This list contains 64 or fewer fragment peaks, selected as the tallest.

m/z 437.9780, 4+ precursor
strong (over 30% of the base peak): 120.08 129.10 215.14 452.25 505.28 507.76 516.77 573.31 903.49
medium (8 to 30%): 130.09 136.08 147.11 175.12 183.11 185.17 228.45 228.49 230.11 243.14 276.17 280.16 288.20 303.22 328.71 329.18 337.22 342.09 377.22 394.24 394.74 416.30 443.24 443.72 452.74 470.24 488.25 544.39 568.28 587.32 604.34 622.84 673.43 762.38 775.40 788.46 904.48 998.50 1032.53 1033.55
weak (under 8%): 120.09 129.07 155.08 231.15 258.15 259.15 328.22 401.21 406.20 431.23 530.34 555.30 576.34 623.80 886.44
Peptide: FPGALQHHVTTEHFK (0.90)
Modified residues: none; Elemental formula: C81H117N23O21; Calculated monoisotopic mass: 1747.8794 Da; Matched intensity: 21%; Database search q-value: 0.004; From protein: Zinc finger and BTB domain-containing protein 40 (ZBTB40, Q9NUA8); Protein positions: 1115-1129; Precursor neutral mass: 1747.883 Da; Order not fixed by the main ion series: P2-Q6, H8-V9, T10-E12, H13-F14
Labelled peaks:
m/z 120.08: imm. F
m/z 129.10: y1-H2O
m/z 147.11: y1
m/z 276.17: y2-H2O
m/z 130.09: y1-NH3
m/z 998.50: y8
m/z 762.38: y6
m/z 568.28: y9++
m/z 623.80: y10-NH3++
m/z 401.21: y14++++
m/z 431.23: y3

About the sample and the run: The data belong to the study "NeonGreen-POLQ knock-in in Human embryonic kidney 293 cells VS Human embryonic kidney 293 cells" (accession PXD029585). Sample species: Homo sapiens. Recorded for this sample: strain: HEK-293T; material: nuclear extract; extract: mNeonGreen-Trap immunoprecipitation. Digestion: trypsin. Instrument: Orbitrap Exploris 480 (fragmentation by HCD).